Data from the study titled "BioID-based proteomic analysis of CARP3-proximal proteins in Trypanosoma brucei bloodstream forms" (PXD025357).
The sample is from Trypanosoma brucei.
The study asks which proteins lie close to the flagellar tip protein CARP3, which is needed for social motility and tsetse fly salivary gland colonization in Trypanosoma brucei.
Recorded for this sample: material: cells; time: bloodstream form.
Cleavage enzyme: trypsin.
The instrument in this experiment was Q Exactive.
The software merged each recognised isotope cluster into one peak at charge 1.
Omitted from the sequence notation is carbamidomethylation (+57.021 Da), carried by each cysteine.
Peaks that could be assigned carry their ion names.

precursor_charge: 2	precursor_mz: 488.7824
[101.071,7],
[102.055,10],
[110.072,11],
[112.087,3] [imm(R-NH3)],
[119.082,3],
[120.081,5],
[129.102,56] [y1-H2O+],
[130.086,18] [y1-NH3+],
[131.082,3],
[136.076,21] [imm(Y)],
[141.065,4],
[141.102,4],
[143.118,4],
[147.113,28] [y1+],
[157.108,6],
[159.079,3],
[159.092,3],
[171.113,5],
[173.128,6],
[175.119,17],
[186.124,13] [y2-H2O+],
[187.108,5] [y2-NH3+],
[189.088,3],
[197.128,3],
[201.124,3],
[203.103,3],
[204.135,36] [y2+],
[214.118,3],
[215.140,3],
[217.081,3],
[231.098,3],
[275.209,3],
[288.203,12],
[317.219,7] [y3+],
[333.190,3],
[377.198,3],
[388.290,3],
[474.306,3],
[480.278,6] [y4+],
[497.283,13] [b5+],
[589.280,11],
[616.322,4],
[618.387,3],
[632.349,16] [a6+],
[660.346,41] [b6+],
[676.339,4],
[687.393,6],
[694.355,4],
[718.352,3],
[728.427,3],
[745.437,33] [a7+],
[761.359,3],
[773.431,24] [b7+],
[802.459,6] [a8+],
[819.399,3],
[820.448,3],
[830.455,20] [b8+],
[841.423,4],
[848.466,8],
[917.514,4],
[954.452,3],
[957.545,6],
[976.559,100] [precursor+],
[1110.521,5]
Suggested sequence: RPAATYLGK - very strong
Modifications: none
Formula: C44H73N13O12
Calculated monoisotopic mass: 975.5502 Da
Mass error: +0.1 ppm
Intensity explained: 67%
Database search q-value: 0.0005
From protein: Variant surface glycoprotein MITAT 1.2 (P26332)
Taxon: Trypanosoma brucei
Precursor neutral mass: 975.550 Da